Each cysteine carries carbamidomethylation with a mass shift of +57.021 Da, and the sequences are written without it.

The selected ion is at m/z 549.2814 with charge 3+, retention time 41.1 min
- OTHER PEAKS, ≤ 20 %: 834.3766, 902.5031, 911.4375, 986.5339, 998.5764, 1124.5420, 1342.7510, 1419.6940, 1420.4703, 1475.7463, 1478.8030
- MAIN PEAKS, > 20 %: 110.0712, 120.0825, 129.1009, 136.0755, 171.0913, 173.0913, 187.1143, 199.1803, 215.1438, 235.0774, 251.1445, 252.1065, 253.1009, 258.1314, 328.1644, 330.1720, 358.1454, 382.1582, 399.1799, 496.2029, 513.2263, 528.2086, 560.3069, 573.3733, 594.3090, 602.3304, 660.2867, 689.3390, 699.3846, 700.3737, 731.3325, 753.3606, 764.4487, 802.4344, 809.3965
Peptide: NHFNFALLEDVQAK
Assignment confidence: 0.99
Alternative assignments: none
Elemental formula: C75H112N20O22 | Error: -2.2 ppm | Share of listed intensity explained: 47% | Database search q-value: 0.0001 | Precursor neutral mass: 1644.822 Da | Stretches of unproven order: N1-H2, D10-K14
What each peak is: Imm-H (110.07), Imm-F (120.08), b(2) (252.11), b(3)-NH3 (382.16), b(3) (399.18), b(4)-NH3 (496.20), b(4) (513.23), y(5) (560.31), b(5) (660.29), y(6) (689.34), b(6) (731.33), y(7) (802.43), y(9) (986.53)

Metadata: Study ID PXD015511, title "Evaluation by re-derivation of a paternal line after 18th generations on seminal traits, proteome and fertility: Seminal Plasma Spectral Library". Sample species: Oryctolagus cuniculus. Conditions of this sample: strain: paternal line R; material: seminal plasma; extract: 1D SDS-PAGE gel slices, in-gel trypsin digest. Proteins were cut into peptides with trypsin. Mass spectrometer used: TripleTOF 5600.